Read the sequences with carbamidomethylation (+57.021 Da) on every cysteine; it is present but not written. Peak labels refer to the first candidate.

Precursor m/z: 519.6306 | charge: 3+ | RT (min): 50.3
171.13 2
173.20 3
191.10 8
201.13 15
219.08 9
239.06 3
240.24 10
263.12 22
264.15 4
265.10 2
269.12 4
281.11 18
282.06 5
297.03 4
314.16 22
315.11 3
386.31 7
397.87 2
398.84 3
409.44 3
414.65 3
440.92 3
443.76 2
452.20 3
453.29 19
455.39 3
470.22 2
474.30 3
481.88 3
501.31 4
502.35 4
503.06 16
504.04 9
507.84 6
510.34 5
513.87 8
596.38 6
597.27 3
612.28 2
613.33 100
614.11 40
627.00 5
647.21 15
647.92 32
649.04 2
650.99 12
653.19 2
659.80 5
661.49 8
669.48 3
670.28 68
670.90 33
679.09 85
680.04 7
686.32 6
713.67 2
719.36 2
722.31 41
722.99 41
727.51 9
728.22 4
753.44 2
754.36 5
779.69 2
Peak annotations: 173.20: a2 | 201.13: b2 | 240.24: y2 | 314.16: b3-H2O | 386.31: y7^2 | 453.29: y12^3 | 613.33: y11^2 | 679.09: y12^2 | 722.31: y13^2
Proposed peptide: ISMPEIDLNLK(+6)GSK(+6)
Confidence: secure
Other candidates: none found
Elemental formula: C55[13C]12H117N17O22S; Monoisotopic mass: 1555.8682 Da; Mass error: +1.1 ppm; Bonds covered: 5 of 13; Protein: AHNAK nucleoprotein (Ahnak, E9Q616); Location: 3021-3034; Protein's organism: Mus musculus; Neutral mass: 1555.870 Da

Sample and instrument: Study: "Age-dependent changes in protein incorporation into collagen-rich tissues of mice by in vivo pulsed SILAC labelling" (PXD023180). Organism: Mus musculus. Protease: trypsin. Spectra were acquired by CID fragmentation. Low-resolution MS/MS; allow 0.5 m/z on fragment masses.